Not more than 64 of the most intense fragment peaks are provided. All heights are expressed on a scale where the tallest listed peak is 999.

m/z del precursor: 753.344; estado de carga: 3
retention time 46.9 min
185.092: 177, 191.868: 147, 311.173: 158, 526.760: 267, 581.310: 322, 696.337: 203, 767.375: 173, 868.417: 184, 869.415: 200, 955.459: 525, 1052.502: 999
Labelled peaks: 185.092: int(PS); 311.173: b3-H2O; 526.760: y10²⁺; 581.310: y5; 696.337: y6; 767.375: y7; 868.417: y8; 869.415: y8 iso1; 955.459: y9; 1052.502: y10
Putative IDs:
1. VTQAGEFESDAAPSTADTAAYR | high, 90%
Modifications: none
Formula: C95H144N26O38
Cleavages seen: 6 of 21

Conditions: Sample conditions: organism: Medusavirus; material: purified virus particles; extract: whole virion proteins, tryptic digest; genome: AP018495. The enzyme used for digestion was trypsin. MS/MS acquired on Q Exactive Plus.